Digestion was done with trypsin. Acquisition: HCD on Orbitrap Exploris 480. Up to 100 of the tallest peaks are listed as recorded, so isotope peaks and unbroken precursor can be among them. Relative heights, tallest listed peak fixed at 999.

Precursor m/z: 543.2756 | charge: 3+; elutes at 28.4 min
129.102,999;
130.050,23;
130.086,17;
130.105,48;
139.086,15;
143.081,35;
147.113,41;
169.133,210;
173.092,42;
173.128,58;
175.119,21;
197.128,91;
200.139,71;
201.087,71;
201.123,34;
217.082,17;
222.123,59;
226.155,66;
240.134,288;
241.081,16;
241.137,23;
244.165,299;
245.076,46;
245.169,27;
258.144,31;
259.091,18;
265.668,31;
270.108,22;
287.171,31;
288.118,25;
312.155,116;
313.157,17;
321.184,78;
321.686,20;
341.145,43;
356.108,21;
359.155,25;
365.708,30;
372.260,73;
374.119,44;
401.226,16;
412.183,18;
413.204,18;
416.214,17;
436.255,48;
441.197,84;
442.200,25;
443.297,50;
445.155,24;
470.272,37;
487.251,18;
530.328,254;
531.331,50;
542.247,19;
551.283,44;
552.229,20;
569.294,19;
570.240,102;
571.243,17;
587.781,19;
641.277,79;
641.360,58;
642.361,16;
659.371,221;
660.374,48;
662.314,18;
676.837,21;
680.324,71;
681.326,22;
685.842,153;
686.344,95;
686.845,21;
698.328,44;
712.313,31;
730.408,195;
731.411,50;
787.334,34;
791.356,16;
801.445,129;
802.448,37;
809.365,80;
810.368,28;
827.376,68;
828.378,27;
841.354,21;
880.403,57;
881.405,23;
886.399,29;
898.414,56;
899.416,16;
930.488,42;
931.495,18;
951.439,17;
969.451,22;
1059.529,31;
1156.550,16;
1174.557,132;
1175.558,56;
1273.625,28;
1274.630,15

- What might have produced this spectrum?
  EKPVDEEAAESAKPK
Confidence: confident

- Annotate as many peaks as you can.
  129.102 y1-H2O; 130.086 y1-NH3; 130.105 y1-H2O M+1; 143.081 internal AA; 147.113 y1; 169.133 internal PV-CO; 173.092 internal EA-CO; 197.128 internal PV; 200.139 internal AK; 201.087 internal EA; 217.082 internal ES; 226.155 y2-H2O; 240.134 b2-H2O; 241.081 internal EE-H2O; 241.137 b2-H2O M+1; 244.165 y2; 245.076 internal DE; 245.169 y2 M+1; 258.144 b2; 259.091 internal EE; 265.668 y5^2+; 270.108 internal AES-H2O; 287.171 internal SAK; 288.118 internal AES; 312.155 internal PVD; 313.157 internal PVD M+1; 321.184 y6-H2O^2+; 321.686 y6-H2O^2+ M+1; 356.108 internal DEE-H2O; 359.155 internal AAES; 365.708 y7^2+; 372.260 y3; 374.119 internal DEE; 401.226 y8^2+; 416.214 internal ESAK; 436.255 b4-H2O; 441.197 b8-NH3^2+; 443.297 y4; 445.155 internal DEEA; 530.328 y5; 531.331 y5 M+1; 551.283 b5-H2O; 569.294 b5; 570.240 internal PVDEE; 571.243 internal PVDEE M+1; 587.781 y11^2+; 641.277 internal PVDEEA; 641.360 y6-H2O; 642.361 y6-H2O M+1; 659.371 y6; 660.374 y6 M+1; 676.837 y13-H2O^2+; 680.324 b6-H2O; 681.326 b6-H2O M+1; 685.842 y13^2+; 686.344 y13^2+ M+1; 686.845 y13^2+ M+2; 698.328 b6; 730.408 y7; 731.411 y7 M+1; 801.445 y8; 802.448 y8 M+1; 809.365 b7-H2O; 810.368 b7-H2O M+1; 827.376 b7; 828.378 b7 M+1; 880.403 b8-H2O; 881.405 b8-H2O M+1; 898.414 b8; 899.416 b8 M+1; 930.488 y9; 931.495 y9 M+1; 951.439 b9-H2O; 969.451 b9; 1059.529 y10; 1156.550 y11-H2O; 1174.557 y11; 1175.558 y11 M+1; 1273.625 y12; 1274.630 y12 M+1

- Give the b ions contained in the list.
  b2, b5, b6, b7, b8 and b9.

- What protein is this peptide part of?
  Eukaryotic translation initiation factor 5B (AXG93_4242s1090, A0A176VVP8), residues 589 to 603; number of other genes with the same peptide: 1.